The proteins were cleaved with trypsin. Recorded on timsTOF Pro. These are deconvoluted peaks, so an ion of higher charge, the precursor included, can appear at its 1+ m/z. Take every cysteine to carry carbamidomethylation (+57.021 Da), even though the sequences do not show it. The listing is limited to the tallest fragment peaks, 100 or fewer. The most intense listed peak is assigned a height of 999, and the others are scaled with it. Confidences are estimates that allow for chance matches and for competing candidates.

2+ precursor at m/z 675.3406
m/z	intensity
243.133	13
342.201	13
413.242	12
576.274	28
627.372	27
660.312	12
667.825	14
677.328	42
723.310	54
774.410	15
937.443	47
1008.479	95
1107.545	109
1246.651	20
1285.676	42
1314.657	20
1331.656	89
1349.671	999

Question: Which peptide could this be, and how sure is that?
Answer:
1) IEVAK(hib)M(ox)DGTQR (90%)

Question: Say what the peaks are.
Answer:
mz,ion
576.274,y5
723.310,y6
937.443,y7
1008.479,y8
1107.545,y9
243.133,b2
342.201,b3
413.242,b4
627.372,b5
774.410,b6
1349.671,precursor

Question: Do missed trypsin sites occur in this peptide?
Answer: No.